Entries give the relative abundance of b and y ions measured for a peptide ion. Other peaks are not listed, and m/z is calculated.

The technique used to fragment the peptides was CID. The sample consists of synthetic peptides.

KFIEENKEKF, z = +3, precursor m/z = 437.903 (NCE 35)
{166.09, 14} <y1>
{195.13, 1} <b3^2+>
{212.12, 1} <y3^2+>
{276.16, 4} <y4^2+>
{276.17, 4} <b2>
{294.18, 6} <y2>
{324.17, 1} <b5^2+>
{333.18, 72} <y5^2+>
{381.20, 1} <b6^2+>
{389.25, 17} <b3>
{397.71, 12} <y6^2+>
{423.22, 9} <y3>
{445.24, 1} <b7^2+>
{462.23, 4} <y7^2+>
{509.76, 7} <b8^2+>
{518.77, 53} <y8^2+>
{551.32, 5} <y4>
{592.30, 100} <y9^2+>
{647.34, 11} <b5>
{665.36, 3} <y5>
{761.38, 1} <b6>
{794.40, 3} <y6>
{889.48, 2} <b7>
{923.45, 6} <y7>
{1018.52, 2} <b8>
{1036.53, 1} <y8>

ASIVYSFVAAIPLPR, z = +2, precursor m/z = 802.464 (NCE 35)
{272.16, 7} <b3>
{272.17, 7} <y2>
{369.24, 1} <y7^2+>
{371.23, 1} <b4>
{385.26, 1} <y3>
{482.31, 100} <y4>
{492.31, 1} <y9^2+>
{534.29, 1} <b5>
{595.39, 49} <y5>
{617.35, 1} <y11^2+>
{621.32, 1} <b6>
{666.43, 22} <y6>
{723.43, 1} <y13^2+>
{737.47, 13} <y7>
{766.95, 1} <y14^2+>
{768.39, 2} <b7>
{836.54, 10} <y8>
{867.46, 3} <b8>
{938.50, 7} <b9>
{983.60, 4} <y9>
{1009.54, 30} <b10>
{1070.64, 5} <y10>
{1122.62, 60} <b11>
{1219.67, 1} <b12>
{1233.70, 4} <y11>
{1332.76, 8} <b13>
{1332.77, 8} <y12>
{1429.81, 1} <b14>
{1445.85, 1} <y13>

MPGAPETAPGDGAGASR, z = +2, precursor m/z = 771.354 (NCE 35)
{229.10, 1} <b2>
{262.15, 1} <y2>
{286.12, 5} <b3>
{333.19, 1} <y3>
{357.16, 17} <b4>
{390.21, 1} <y4>
{394.19, 1} <y9^2+>
{429.71, 1} <y10^2+>
{454.21, 1} <b5>
{461.25, 1} <y5>
{480.23, 1} <y11^2+>
{518.27, 35} <y6>
{583.25, 5} <b6>
{593.28, 27} <y13^2+>
{628.80, 3} <y14^2+>
{633.30, 2} <y7>
{657.31, 3} <y15^2+>
{684.30, 5} <b7>
{690.32, 3} <y8>
{705.83, 31} <y16^2+>
{755.34, 17} <b8>
{787.37, 66} <y9>
{852.39, 1} <b9>
{858.41, 15} <y10>
{909.41, 1} <b10>
{959.45, 15} <y11>
{1024.44, 19} <b11>
{1081.46, 1} <b12>
{1088.50, 3} <y12>
{1152.50, 1} <b13>
{1185.55, 100} <y13>
{1209.52, 1} <b14>
{1256.59, 1} <y14>
{1280.56, 1} <b15>
{1313.61, 8} <y15>
{1367.59, 1} <b16>
{1410.66, 1} <y16>

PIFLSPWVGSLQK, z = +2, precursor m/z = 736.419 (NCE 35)
{211.14, 4} <b2>
{275.17, 1} <y2>
{316.19, 1} <y6^2+>
{358.21, 23} <b3>
{388.26, 3} <y3>
{457.76, 1} <y8^2+>
{471.30, 17} <b4>
{475.29, 4} <y4>
{501.27, 1} <y9^2+>
{532.31, 20} <y5>
{558.33, 44} <b5>
{631.35, 18} <y11^2+>
{631.38, 18} <y6>
{655.38, 2} <b6>
{687.89, 3} <y12^2+>
{817.46, 4} <y7>
{841.46, 5} <b7>
{914.51, 100} <y8>
{940.53, 14} <b8>
{997.55, 3} <b9>
{1001.54, 72} <y9>
{1084.58, 2} <b10>
{1114.63, 21} <y10>
{1197.67, 3} <b11>
{1261.69, 37} <y11>
{1325.73, 5} <b12>
{1374.78, 1} <y12>

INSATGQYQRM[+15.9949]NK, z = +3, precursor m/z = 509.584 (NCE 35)
{147.11, 1} <y1>
{228.13, 21} <b2>
{261.16, 1} <y2>
{282.65, 1} <y4^2+>
{315.17, 4} <b3>
{386.20, 1} <b4>
{408.19, 1} <y3>
{428.21, 16} <y6^2+>
{487.25, 1} <b5>
{492.24, 5} <y7^2+>
{544.27, 1} <b6>
{560.28, 1} <b10^2+>
{564.29, 1} <y4>
{633.80, 1} <b11^2+>
{650.31, 100} <y11^2+>
{672.33, 1} <b7>
{690.82, 3} <b12^2+>
{692.35, 1} <y5>
{707.33, 32} <y12^2+>
{835.39, 1} <b8>
{855.41, 1} <y6>
{1040.49, 1} <y8>
{1119.55, 1} <b10>

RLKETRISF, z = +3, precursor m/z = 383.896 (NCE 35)
{166.09, 73} <y1>
{199.65, 2} <b3^2+>
{253.12, 30} <y2>
{264.17, 33} <b4^2+>
{270.19, 38} <b2>
{312.18, 2} <y5^2+>
{314.69, 4} <b5^2+>
{366.20, 39} <y3>
{376.70, 3} <y6^2+>
{392.74, 34} <b6^2+>
{398.29, 51} <b3>
{440.75, 11} <y7^2+>
{449.29, 26} <b7^2+>
{492.80, 100} <b8^2+>
{522.30, 12} <y4>
{527.33, 8} <b4>
{623.35, 43} <y5>
{752.39, 11} <y6>
{784.48, 1} <b6>
{880.49, 2} <y7>

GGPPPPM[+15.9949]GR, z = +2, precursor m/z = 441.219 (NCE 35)
{175.12, 1} <y1>
{212.10, 4} <b3>
{232.14, 1} <y2>
{238.62, 1} <y4^2+>
{287.14, 1} <y5^2+>
{309.16, 3} <b4>
{335.67, 1} <y6^2+>
{379.18, 1} <y3>
{384.20, 100} <y7^2+>
{406.21, 1} <b5>
{412.71, 1} <y8^2+>
{476.23, 1} <y4>
{503.26, 1} <b6>
{573.28, 7} <y5>
{650.30, 1} <b7>
{670.33, 21} <y6>
{707.32, 1} <b8>
{767.39, 1} <y7>

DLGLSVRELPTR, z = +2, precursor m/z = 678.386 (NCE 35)
{229.12, 1} <b2>
{276.17, 1} <y2>
{286.14, 3} <b3>
{371.22, 1} <b7^2+>
{373.22, 4} <y3>
{386.23, 1} <y6^2+>
{399.22, 1} <b4>
{435.74, 1} <b8^2+>
{435.76, 1} <y7^2+>
{479.28, 1} <y8^2+>
{486.26, 16} <b5>
{486.30, 16} <y4>
{492.28, 1} <b9^2+>
{535.82, 1} <y9^2+>
{540.81, 1} <b10^2+>
{564.33, 3} <y10^2+>
{585.32, 1} <b6>
{591.33, 1} <b11^2+>
{615.35, 3} <y5>
{620.87, 100} <y11^2+>
{741.43, 2} <b7>
{771.45, 1} <y6>
{870.47, 10} <b8>
{870.52, 10} <y7>
{957.55, 1} <y8>
{983.55, 7} <b9>
{1070.63, 1} <y9>
{1080.60, 1} <b10>
{1127.65, 1} <y10>
{1181.65, 4} <b11>

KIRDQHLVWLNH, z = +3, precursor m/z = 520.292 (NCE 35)
{156.08, 52} <y1>
{242.19, 8} <b2>
{257.16, 3} <b4^2+>
{270.12, 13} <y2>
{285.15, 4} <y4^2+>
{321.19, 2} <b5^2+>
{383.20, 16} <y3>
{389.72, 65} <b6^2+>
{391.22, 7} <y6^2+>
{398.29, 5} <b3>
{446.26, 98} <b7^2+>
{459.75, 13} <y7^2+>
{495.80, 90} <b8^2+>
{513.31, 100} <b4>
{523.78, 1} <y8^2+>
{569.28, 68} <y4>
{581.29, 10} <y9^2+>
{641.37, 13} <b5>
{645.38, 24} <b10^2+>
{659.34, 7} <y10^2+>
{668.35, 82} <y5>
{702.40, 82} <b11^2+>
{715.89, 46} <y11^2+>
{778.43, 11} <b6>
{781.44, 30} <y6>
{891.52, 4} <b7>
{918.49, 7} <y7>
{990.58, 5} <b8>
{1161.58, 1} <y9>
{1176.66, 1} <b9>
{1289.75, 1} <b10>

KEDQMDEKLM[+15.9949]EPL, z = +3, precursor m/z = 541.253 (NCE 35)
{187.09, 1} <b3^2+>
{229.15, 22} <y2>
{251.12, 1} <b4^2+>
{258.14, 1} <b2>
{316.64, 1} <b5^2+>
{358.20, 5} <y3>
{373.17, 1} <b3>
{374.15, 3} <b6^2+>
{438.23, 2} <y7^2+>
{438.67, 2} <b7^2+>
{495.74, 2} <y8^2+>
{501.23, 4} <b4>
{502.72, 3} <b8^2+>
{505.23, 2} <y4>
{559.26, 4} <b9^2+>
{561.26, 1} <y9^2+>
{618.32, 2} <y5>
{625.29, 1} <y10^2+>
{632.78, 21} <b10^2+>
{697.30, 100} <b11^2+>
{745.83, 27} <b12^2+>
{747.30, 7} <b6>
{747.33, 7} <y12^2+>
{875.45, 1} <y7>
{876.34, 4} <b7>
{990.48, 1} <y8>
{1004.44, 1} <b8>
{1117.52, 1} <b9>
{1121.52, 1} <y9>
{1249.58, 1} <y10>

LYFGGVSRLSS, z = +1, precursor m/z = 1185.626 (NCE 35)
{462.27, 4} <y4>
{481.24, 2} <b4>
{538.27, 3} <b5>
{549.30, 6} <y5>
{637.33, 11} <b6>
{648.37, 3} <y6>
{705.39, 13} <y7>
{724.37, 8} <b7>
{762.41, 16} <y8>
{880.47, 100} <b8>
{909.48, 23} <y9>
{993.55, 26} <b9>
{1072.54, 13} <y10>
{1080.58, 94} <b10>

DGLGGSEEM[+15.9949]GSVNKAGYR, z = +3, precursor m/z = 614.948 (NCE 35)
{173.06, 1} <b2>
{175.12, 1} <y1>
{198.11, 1} <y3^2+>
{286.14, 5} <b3>
{338.18, 1} <y2>
{343.16, 2} <b4>
{395.20, 1} <y3>
{400.18, 1} <b5>
{404.23, 1} <y7^2+>
{447.74, 1} <y8^2+>
{466.24, 1} <y4>
{476.25, 2} <y9^2+>
{487.21, 1} <b6>
{549.77, 1} <y10^2+>
{614.29, 1} <y11^2+>
{616.26, 1} <b7>
{678.81, 6} <y12^2+>
{689.30, 1} <b14^2+>
{708.38, 1} <y6>
{722.33, 8} <y13^2+>
{724.82, 1} <b15^2+>
{745.30, 1} <b8>
{750.84, 23} <y14^2+>
{753.33, 3} <b16^2+>
{779.35, 100} <y15^2+>
{807.45, 1} <y7>
{835.89, 4} <y16^2+>
{864.40, 1} <y17^2+>
{892.34, 1} <b9>
{894.48, 1} <y8>
{949.36, 1} <b10>
{951.50, 1} <y9>
{1036.39, 1} <b11>
{1098.54, 1} <y10>
{1135.46, 1} <b12>
{1249.50, 1} <b13>